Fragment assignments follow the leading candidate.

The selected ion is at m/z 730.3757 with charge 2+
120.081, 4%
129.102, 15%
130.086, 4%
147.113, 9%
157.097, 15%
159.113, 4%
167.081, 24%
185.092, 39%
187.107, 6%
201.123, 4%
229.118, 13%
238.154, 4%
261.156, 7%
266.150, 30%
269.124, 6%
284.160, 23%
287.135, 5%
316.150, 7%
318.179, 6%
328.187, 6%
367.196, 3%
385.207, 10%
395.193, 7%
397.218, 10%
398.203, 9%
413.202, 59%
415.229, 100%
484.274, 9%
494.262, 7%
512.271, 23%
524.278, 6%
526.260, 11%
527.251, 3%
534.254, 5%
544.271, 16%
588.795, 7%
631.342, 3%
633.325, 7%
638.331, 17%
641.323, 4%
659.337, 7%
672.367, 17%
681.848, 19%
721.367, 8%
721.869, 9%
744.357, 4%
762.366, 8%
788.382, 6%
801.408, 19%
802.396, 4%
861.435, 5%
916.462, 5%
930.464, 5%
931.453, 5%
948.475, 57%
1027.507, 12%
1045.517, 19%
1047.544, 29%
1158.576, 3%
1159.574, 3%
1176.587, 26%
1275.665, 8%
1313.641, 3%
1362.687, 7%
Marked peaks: 415.229 (y4), 413.202 (b4), 948.475 (y8), 185.092 (b2), 266.150 (b3-H2O), 1047.544 (y9), 1176.587 (y10), 167.081 (b2-H2O), 512.271 (b5), 284.160 (b3), 681.848 (y12²⁺), 801.408 (y7), 1045.517 (b9), 672.367 (y6), 638.331 (y11²⁺), 544.271 (y5), 157.097 (a2), 129.102 (y1-H2O), 229.118 (int. VE), 1027.507 (b9-H2O), 526.260 (y5-H2O), 385.207 (a4), 397.218 (y4-H2O), 147.113 (y1), 398.203 (y4-NH3), 484.274 (a5), 721.869 (precursor-H2O²⁺ M+1), 721.367 (precursor-H2O²⁺), 1275.665 (y11), 1362.687 (y12), 494.262 (b5-H2O), 316.150 (int. SVE), 261.156 (y2), 395.193 (b4-H2O), 659.337 (b6), 588.795 (y10²⁺), 788.382 (b7), 524.278 (y9²⁺), 187.107 (int. SV), 269.124 (int. PGN), 328.187 (int. VEV), 318.179 (y3), 930.464 (y8-H2O), 931.453 (y8-NH3), 534.254 (int. FEKE), 159.113 (int. SV-CO), 130.086 (y1-NH3), 201.123 (int. VE-CO), 120.081 (immonium F), 641.323 (b6-H2O), 1159.574 (y10-H2O M+1), 527.251 (y5-NH3), 1158.576 (y10-H2O), 631.342 (a6), 1313.641 (b12)
ID: PSVEVFEKEPGNK (high)
Mods: none
Chemical formula: C65H102N16O22
Monoisotopic mass: 1458.7355 Da
Explained intensity: 95%
Cleavages seen: 12 of 12
Source protein: Peroxiredoxin-5, mitochondrial (PRDX5, Q9BGI1)
Taxon: Bos taurus
Neutral mass: 1458.737 Da
Specificity: one end was not made by the enzyme
Order not fixed by the main ion series: none

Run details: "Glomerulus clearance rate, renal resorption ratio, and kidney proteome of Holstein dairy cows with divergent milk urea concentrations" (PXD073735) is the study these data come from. The analysed material came from Bos taurus. The study asks why Holstein dairy cows with high milk urea concentrations have lower renal clearance of urea, uric acid and creatinine. It compares renal clearance and the kidney cortex and medulla proteome of 9 high-milk-urea cows with 9 low-milk-urea cows kept on the same diet. Conditions of this sample: strain: German Holstein; material: kidney cortex and medulla; medium: total mixed ration, 15% crude protein. Enzyme used for proteolysis: trypsin. Data acquired on Q Exactive HF.